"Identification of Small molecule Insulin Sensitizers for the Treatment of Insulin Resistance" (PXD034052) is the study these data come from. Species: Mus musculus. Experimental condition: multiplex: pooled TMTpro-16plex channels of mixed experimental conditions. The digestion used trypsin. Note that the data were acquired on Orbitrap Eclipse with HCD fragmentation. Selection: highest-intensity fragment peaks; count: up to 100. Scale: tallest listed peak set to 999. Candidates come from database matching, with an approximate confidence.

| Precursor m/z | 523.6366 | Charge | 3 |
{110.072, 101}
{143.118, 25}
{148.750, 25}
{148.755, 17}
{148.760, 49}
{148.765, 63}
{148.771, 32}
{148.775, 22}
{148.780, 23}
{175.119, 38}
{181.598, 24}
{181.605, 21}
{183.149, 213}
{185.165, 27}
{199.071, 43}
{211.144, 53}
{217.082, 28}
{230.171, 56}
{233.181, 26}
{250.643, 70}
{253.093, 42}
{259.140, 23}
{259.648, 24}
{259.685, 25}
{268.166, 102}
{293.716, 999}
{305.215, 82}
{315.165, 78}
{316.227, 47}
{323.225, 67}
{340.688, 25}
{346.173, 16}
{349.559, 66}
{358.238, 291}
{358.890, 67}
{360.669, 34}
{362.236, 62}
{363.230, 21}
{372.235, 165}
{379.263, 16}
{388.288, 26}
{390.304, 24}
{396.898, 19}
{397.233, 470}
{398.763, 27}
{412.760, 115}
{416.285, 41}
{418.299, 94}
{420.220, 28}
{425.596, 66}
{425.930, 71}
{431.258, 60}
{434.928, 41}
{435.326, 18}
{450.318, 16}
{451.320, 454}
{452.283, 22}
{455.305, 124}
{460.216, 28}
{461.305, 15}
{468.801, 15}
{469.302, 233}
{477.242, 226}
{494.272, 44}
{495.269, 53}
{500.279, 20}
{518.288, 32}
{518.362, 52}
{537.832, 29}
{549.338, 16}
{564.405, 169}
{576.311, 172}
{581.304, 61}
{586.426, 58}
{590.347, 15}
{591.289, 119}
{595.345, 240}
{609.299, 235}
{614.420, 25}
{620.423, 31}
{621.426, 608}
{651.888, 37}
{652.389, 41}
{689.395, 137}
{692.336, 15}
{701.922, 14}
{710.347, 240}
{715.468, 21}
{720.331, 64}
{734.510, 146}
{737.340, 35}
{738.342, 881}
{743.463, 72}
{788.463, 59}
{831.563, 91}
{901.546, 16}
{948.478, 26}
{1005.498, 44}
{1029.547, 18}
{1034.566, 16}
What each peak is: 451.320 [y1+], 564.405 [y2+], 621.426 [y3+], 734.510 [y4+], 831.563 [y5+], 416.285 [y5++], 362.236 [b1+], 609.299 [b3+], 738.342 [b4+], 948.478 [b6+], 1005.498 [b7+], 591.289 [b3-H2O+], 720.331 [b4-H2O+], 494.272 [a2+], 581.304 [a3+], 710.347 [a4+], 268.166 [internal PLG], 305.215 [whole tag]
Assignment: [TMTpro]-GC[Carbamidomethyl]SEPLGLK[TMTpro] [99%]
Molecular formula: C56[13C]14H119N13[15N]4O20S
Precursor mass error: -0.6 ppm
Backbone bonds with an ion: 7 of 8
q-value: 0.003
From protein: Lactadherin (Mfge8, P21956)
Location: 307-315
Protein's organism: Mus musculus
Measured neutral mass: 1567.888 Da
Order not fixed by the main ion series: C2-S3